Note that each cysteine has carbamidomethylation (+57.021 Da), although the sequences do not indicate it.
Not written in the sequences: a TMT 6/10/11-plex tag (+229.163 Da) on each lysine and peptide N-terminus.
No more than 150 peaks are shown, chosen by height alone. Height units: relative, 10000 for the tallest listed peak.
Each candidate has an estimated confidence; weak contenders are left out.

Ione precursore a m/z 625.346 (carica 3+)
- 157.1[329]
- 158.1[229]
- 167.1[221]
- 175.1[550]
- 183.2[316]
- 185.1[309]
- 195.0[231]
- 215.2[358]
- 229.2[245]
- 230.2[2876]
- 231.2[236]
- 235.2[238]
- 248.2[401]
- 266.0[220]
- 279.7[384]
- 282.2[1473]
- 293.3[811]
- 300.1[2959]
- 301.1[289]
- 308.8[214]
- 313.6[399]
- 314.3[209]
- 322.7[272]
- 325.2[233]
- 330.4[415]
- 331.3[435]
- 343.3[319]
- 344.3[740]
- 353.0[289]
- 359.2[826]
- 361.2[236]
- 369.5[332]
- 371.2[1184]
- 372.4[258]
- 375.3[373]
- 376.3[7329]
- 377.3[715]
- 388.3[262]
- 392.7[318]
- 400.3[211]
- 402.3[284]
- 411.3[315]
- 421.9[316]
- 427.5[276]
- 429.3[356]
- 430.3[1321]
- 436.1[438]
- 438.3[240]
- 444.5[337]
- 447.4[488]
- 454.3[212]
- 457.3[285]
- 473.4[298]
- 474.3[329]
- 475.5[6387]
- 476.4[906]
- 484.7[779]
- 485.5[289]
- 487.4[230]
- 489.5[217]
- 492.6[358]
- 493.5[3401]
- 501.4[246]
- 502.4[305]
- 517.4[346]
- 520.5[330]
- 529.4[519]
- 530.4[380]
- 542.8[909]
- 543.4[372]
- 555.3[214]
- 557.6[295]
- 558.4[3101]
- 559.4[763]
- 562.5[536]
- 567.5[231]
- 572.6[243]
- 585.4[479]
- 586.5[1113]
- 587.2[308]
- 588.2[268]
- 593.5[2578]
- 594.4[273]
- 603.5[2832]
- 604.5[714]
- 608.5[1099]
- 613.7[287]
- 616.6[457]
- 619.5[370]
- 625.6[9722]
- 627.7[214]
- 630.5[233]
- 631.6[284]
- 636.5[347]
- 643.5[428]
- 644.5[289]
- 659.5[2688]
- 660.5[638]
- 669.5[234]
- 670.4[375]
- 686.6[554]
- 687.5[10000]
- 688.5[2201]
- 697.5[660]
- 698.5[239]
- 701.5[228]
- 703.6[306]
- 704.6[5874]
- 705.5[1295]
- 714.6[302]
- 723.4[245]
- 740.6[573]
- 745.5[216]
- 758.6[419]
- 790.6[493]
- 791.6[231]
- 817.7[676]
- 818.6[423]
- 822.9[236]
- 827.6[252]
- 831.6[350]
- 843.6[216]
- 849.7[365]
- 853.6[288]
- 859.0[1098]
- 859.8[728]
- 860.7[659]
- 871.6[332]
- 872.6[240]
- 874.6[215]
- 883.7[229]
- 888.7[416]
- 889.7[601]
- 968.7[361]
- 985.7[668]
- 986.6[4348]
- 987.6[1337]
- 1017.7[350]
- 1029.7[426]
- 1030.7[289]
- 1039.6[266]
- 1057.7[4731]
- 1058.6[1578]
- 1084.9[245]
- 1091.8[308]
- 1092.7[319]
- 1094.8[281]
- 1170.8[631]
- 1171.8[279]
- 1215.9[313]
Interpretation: EAQEPSDAITQVK (99%)
PTMs: only the fixed ones | Monoisotopic mass: 1873.0199 Da | Explained intensity: 48% | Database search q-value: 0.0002 | Taxon: Homo sapiens | Measured neutral mass: 1873.016 Da | Order not shown by the fragments: P5-S6
Peak labels:
687.5,b4
376.3,y1
475.5,y2
704.6,y4
1057.7,b8
986.6,b7
493.5,y7-H2O²⁺ or b7²⁺
558.4,b3
603.5,y3
688.5,b4 13C
1058.6,b8 13C
987.6,b7 13C
430.3,b2
705.5,y4 13C
476.4,y2 13C
359.2,b1
559.4,b3 13C
377.3,y1 13C
604.5,y3 13C
817.7,y5
818.6,y5 13C
888.7,y6
871.6,b6
872.6,b6 13C

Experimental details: Sample origin: Homo sapiens. Digestion protease: trypsin. Spectra from Orbitrap Fusion, fragmentation method HCD. Expect fragment mass errors of up to 0.5 m/z.